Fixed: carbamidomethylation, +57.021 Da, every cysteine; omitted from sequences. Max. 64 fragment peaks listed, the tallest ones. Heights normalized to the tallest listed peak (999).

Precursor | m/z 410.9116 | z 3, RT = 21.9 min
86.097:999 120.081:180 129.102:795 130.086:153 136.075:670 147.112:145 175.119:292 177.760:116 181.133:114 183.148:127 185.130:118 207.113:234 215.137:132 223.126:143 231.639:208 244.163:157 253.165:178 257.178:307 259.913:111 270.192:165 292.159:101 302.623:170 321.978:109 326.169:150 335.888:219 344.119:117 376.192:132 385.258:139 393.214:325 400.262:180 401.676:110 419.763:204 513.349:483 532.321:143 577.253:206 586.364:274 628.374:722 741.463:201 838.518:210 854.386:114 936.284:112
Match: KYTPLDLRPK
ID confidence: 99%
PTMs: none; Mass error: -0.2 ppm; Explained intensity: 61%; Species: Aspergillus brasiliensis; Order taken from the database: K1-T3
Marked peaks:
m/z 147.112: y1
m/z 244.163: y2
m/z 400.262: y3
m/z 513.349: y4
m/z 257.178: y4 2+
m/z 628.374: y5
m/z 741.463: y6
m/z 838.518: y7
m/z 419.763: y7 2+
m/z 393.214: b3
m/z 129.102: y1-H2O
m/z 130.086: y1-NH3
m/z 376.192: b3-NH3
m/z 270.192: internal LR
m/z 326.169: internal PLD
m/z 86.097: L/I immonium
m/z 136.075: Y immonium

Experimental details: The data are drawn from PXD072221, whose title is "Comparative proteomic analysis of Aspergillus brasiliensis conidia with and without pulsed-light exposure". Derived from Aspergillus brasiliensis CBS 101740. Experimental condition: strain: CBS 101740; material: conidia; treatment: pulsed light; dose: 1.24 J/cm2. Enzyme used for proteolysis: trypsin. The instrument in this experiment was Q Exactive HF.